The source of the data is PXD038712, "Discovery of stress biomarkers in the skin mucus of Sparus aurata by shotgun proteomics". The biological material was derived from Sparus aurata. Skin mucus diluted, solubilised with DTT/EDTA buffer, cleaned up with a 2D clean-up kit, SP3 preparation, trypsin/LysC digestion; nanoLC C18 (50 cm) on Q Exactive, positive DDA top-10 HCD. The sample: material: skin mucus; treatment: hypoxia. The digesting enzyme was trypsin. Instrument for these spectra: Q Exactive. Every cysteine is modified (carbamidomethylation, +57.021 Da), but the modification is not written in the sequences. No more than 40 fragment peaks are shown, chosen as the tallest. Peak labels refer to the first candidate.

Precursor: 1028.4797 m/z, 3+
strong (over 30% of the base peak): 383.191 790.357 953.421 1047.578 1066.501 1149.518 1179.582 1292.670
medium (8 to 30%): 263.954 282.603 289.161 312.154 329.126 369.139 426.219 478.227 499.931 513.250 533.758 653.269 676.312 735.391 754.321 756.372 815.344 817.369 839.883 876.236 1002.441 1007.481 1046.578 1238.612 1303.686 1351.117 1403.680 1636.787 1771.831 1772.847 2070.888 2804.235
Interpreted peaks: y3 at 289.161, internal-PVD at 312.154, b4 at 383.191, y4 at 426.219, y5 at 513.250, y9++ at 533.758, y6 at 676.312, y7 at 790.357, b8 at 817.369, y8 at 953.421, b10 at 1002.441, y9 at 1066.501, b11 at 1149.518, y10 at 1179.582, y11 at 1292.670, y24++ at 1351.117, y16 at 1771.831, y16 M+1 at 1772.847
Proposed peptide: APVDPSSYGQFYGGDSYIILYNYSHGGR (0.99)
Mods: none
Error: +2.4 ppm
Explained intensity: 67%
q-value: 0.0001
Taxon: Sparus aurata
Residues the ladder does not order: A1-D4, P5-Y8, G9-Q10, G13-Y17, G26-R28